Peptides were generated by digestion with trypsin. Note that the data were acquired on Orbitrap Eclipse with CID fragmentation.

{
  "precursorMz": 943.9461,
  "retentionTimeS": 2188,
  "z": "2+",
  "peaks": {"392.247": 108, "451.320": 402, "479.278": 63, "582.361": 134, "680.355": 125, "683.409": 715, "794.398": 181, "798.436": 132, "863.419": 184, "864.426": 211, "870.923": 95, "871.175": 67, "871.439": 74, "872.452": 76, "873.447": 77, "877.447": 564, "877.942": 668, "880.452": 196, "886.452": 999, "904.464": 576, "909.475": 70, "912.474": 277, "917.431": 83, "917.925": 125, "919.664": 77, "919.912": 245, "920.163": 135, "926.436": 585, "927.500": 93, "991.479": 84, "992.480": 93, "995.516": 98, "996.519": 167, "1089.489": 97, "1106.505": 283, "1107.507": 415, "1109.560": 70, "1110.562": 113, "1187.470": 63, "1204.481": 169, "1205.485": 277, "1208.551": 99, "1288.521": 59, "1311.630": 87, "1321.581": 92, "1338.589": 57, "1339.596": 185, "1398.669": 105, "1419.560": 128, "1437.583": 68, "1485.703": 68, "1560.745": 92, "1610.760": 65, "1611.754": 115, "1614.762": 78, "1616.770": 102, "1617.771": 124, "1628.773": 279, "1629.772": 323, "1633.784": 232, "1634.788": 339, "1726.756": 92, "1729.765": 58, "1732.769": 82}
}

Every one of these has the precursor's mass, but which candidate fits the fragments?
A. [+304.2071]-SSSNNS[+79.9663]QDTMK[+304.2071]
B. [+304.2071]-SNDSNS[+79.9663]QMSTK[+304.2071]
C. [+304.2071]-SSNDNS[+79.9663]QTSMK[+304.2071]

A. Totals of matched b and y ions: 10 for A, 2 for B and 4 for C.

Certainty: secure
Identified fragments: y(3) at 683.409; y(1) at 451.320; b(8)-H3PO4 at 1106.505; b(6)-H3PO4 at 863.419; b(5) at 794.398; b(8) at 1204.481; y(2) at 582.361; y(4) at 798.436; b(4) at 680.355; b(1) at 392.247; y(6)-H3PO4 at 995.516; b(7)-H3PO4 13C at 992.480; y(8) at 1321.581; b(7)-H3PO4 at 991.479; y(7)-H3PO4 at 1109.560; y(5)-NH3 at 909.475; b(2) at 479.278; b(10)-H3PO4 at 1338.589